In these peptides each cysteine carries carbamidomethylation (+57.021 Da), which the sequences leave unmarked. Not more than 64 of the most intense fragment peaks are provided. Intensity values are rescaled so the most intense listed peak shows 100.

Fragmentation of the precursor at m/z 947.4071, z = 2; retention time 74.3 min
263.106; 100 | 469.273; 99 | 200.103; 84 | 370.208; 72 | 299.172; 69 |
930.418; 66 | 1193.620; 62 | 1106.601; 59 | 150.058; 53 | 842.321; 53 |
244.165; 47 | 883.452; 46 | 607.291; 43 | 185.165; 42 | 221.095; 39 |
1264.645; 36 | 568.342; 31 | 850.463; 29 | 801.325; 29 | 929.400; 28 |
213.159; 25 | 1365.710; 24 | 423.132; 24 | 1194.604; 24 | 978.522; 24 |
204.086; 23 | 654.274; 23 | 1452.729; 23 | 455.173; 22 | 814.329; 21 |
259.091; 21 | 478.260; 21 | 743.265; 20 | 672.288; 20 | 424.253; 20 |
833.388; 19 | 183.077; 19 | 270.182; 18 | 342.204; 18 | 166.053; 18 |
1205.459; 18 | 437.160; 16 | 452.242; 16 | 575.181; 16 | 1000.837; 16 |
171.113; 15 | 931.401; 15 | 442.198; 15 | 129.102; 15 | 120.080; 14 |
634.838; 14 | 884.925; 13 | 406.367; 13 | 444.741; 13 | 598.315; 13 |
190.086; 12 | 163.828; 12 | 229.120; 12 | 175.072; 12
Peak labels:
m/z 150.06: y1 +M
m/z 221.10: y2 +A
m/z 200.10: b2 +AQ
m/z 299.17: b3 +V
m/z 370.21: b4 +A
m/z 469.27: b5 +V
m/z 568.34: b6 +V
m/z 183.08: b2-NH3
m/z 452.24: b5-NH3
m/z 270.18: VAV internal
Match: AQVAVVEGDDEQSSEEAM (confidence 90%)
Modifications: none
Elemental formula: C75H120N20O35S
Monoisotopic mass: 1892.7946 Da
Intensity explained: 28%
Cleavages seen: 7 of 17
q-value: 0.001
Measured neutral mass: 1892.800 Da
Specificity: one end was not made by the enzyme

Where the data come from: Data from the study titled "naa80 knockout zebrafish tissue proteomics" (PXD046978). Sample origin: Danio rerio. Recorded for this sample: material: gut; genotype: wild type. Protease used: trypsin. The measurements used Orbitrap Exploris 480 as the mass spectrometer and HCD for fragmentation.